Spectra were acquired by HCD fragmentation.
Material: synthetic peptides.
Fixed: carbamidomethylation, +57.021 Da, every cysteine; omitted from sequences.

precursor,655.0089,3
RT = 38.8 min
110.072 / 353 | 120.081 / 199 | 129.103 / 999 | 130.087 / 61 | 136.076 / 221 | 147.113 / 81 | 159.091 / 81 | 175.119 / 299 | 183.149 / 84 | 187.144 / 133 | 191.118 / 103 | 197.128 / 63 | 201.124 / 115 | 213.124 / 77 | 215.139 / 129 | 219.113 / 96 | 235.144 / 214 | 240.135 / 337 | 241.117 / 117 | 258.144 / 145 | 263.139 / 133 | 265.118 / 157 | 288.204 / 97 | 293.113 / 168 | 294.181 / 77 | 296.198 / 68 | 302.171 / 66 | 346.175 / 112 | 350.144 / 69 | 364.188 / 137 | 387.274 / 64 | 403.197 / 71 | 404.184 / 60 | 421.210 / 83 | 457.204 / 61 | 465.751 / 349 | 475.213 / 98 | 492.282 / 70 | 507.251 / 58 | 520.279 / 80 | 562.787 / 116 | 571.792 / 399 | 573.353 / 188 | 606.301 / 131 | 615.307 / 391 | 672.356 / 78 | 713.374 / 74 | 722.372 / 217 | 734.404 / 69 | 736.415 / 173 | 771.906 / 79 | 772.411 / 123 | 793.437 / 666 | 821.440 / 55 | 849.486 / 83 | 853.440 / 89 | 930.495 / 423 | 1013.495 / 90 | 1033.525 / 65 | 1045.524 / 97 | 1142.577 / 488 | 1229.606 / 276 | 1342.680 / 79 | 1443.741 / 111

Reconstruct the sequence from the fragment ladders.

The 3+ precursor at m/z 655.0089 corresponds to a neutral mass of 1962.005 Da.

y-ion series, C-terminus onward, starting at 19.018 (water plus a proton):
y1 175.119: +156.101 = R
y2 288.204: +113.085 = L/I
y3 387.274: +99.070 = V
y4 573.353: +186.079 = W
y5 736.415: +163.062 = Y
y6 793.437: +57.022 = G
y7 930.495: +137.058 = H
y8 1045.524: +115.029 = D
y9 1142.577: +97.053 = P
y10 1229.606: +87.029 = S
y11 1342.680: +113.074 = L/I
y12 1443.741: +101.061 = T
Between the last y ion and the whole peptide (MH+): 519.27 = a gap of unknown composition

For the b series, read from the N-terminus and start from a proton (1.007):
b2 258.144: +257.137 = a gap, perhaps E + K, or R + T
b3 421.210: +163.066 = Y
b4 520.279: +99.069 = V
b6 734.404: +214.125 = a gap, perhaps L/I + T
b7 821.440: +87.036 = S
b9 1033.525: +212.085 = a gap, perhaps D + P

What the steps support is [257.137]YVTLSPDHGYWVLR; they leave the rest open. Leu and Ile weigh the same, so both are written L.

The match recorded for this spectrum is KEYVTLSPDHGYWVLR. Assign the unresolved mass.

257.137 Da is KE, whose residues add up to 257.138.
Calculated mass 1962.000 Da; observed 1962.005 Da.

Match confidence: high
Annotation:
175.119	y(1)
288.204	y(2)
387.274	y(3)
573.353	y(4)
736.415	y(5)
793.437	y(6)
930.495	y(7)
465.751	y(7)(2+)
1045.524	y(8)
1142.577	y(9)
571.792	y(9)(2+)
1229.606	y(10)
615.307	y(10)(2+)
1342.680	y(11)
1443.741	y(12)
722.372	y(12)(2+)
771.906	y(13)(2+)
853.440	y(14)(2+)
258.144	b(2)
421.210	b(3)
520.279	b(4)
734.404	b(6)
821.440	b(7)
1033.525	b(9)
562.787	y(9)-H2O(2+)
606.301	y(10)-H2O(2+)
713.374	y(12)-H2O(2+)
240.135	b(2)-H2O
241.117	b(2)-NH3
403.197	b(3)-H2O
404.184	b(3)-NH3
492.282	a(4)
187.144	internal-TL-CO
197.128	internal-TL-H2O
201.124	internal-VT
215.139	internal-TL
235.144	internal-YV-CO
263.139	internal-YV
265.118	internal-EY-CO
293.113	internal-EY
302.171	internal-TLS
346.175	internal-YVT-H2O
350.144	internal-PDH
364.188	internal-YVT
110.072	immonium H
136.076	immonium Y
159.091	immonium W
772.411	y(13)(2+) 13C